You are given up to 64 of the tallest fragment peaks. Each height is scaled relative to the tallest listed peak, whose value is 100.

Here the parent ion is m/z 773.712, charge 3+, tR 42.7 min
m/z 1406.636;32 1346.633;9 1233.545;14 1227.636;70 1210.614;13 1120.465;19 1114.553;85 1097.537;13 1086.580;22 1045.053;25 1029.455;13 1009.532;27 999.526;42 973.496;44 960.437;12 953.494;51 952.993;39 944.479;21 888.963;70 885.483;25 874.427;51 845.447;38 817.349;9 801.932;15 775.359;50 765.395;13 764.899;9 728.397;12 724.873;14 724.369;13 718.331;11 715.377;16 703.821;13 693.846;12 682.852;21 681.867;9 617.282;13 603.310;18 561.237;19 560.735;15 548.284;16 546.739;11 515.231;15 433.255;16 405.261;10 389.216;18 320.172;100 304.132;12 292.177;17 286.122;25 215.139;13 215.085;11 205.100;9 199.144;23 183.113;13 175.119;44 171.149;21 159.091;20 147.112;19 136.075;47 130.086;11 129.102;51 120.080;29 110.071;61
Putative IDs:
#1 WYRPDNQC(+57.02)IIVVGDVDVDR - very strong, 99%
PTMs: carbamidomethylation on C8
Molecular formula: C101H155N29O32S
Matched intensity: 26%
Cleavages seen: 10 of 18
Measured neutral mass: 2318.114 Da
Stretches of unproven order: W1-P4, N6-Q7, G13-D16, V17-D18
Fragment annotation: {"136.08": "imm. Y", "159.09": "imm. W", "175.12": "y1", "389.22": "y3", "560.74": "b8^2", "561.24": "b8^2 iso1", "603.31": "b4", "617.28": "b9^2", "718.33": "b5", "775.36": "y7", "874.43": "y8", "960.44": "b7", "973.50": "y9", "1086.58": "y10", "1120.47": "b8", "1233.55": "b9", "1346.63": "b10"}

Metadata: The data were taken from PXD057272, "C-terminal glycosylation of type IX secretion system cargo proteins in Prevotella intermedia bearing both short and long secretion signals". The biological source of the sample is Prevotella intermedia ATCC 25611 = DSM 20706. Proteins were digested with trypsin. Source instrument: Orbitrap Fusion Lumos.